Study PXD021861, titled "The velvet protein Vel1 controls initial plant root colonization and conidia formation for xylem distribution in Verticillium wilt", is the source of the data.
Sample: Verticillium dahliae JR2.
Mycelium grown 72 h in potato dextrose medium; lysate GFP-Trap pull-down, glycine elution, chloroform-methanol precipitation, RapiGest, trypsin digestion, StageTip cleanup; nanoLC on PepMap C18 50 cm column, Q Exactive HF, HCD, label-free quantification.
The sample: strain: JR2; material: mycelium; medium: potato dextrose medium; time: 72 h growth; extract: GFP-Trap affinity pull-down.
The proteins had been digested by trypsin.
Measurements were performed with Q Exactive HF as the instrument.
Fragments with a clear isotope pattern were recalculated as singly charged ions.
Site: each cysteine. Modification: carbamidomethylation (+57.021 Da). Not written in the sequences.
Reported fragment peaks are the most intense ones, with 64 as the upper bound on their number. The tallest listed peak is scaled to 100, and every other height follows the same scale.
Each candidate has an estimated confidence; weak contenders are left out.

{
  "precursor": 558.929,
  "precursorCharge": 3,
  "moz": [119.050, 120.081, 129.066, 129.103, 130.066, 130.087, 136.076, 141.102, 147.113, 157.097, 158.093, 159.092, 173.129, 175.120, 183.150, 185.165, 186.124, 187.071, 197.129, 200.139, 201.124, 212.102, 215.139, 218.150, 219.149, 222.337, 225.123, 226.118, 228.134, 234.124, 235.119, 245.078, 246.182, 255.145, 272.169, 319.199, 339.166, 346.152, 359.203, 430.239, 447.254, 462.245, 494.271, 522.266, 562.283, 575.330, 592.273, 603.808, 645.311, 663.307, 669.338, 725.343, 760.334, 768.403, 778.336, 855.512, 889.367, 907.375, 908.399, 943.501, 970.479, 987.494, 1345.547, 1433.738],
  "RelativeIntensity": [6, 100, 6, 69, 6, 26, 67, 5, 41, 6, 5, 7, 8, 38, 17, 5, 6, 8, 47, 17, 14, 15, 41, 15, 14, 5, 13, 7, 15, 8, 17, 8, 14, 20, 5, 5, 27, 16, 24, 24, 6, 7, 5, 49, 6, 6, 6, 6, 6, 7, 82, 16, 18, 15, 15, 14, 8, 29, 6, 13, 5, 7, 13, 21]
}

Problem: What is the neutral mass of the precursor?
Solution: The expression (m/z − 1.00728) × 3 evaluates to 1673.765 Da.

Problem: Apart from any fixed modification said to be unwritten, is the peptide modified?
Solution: Nope.

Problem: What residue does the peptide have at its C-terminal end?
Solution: The residue is arginine (R).

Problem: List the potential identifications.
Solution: HPEEVADEVFYSPR
Match confidence: confident
Alternatives: none

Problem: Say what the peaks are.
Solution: 120.081 -> F immonium; 136.076 -> Y immonium; 158.093 -> y1-NH3+; 175.120 -> y1+; 187.071 -> int AD; 235.119 -> b2+; 245.078 -> int DE; 255.145 -> y2-NH3+; 272.169 -> y2+; 346.152 -> b3-H2O+; 359.203 -> y3+; 522.266 -> y4+; 592.273 -> b5+; 663.307 -> b6+; 669.338 -> y5+; 760.334 -> b7-H2O+; 768.403 -> y6+; 778.336 -> b7+; 889.367 -> b8-H2O+; 907.375 -> b8+

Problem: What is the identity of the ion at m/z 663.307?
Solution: m/z 663.307: b6+, the first 6 residues (HPEEVA), charge 1+.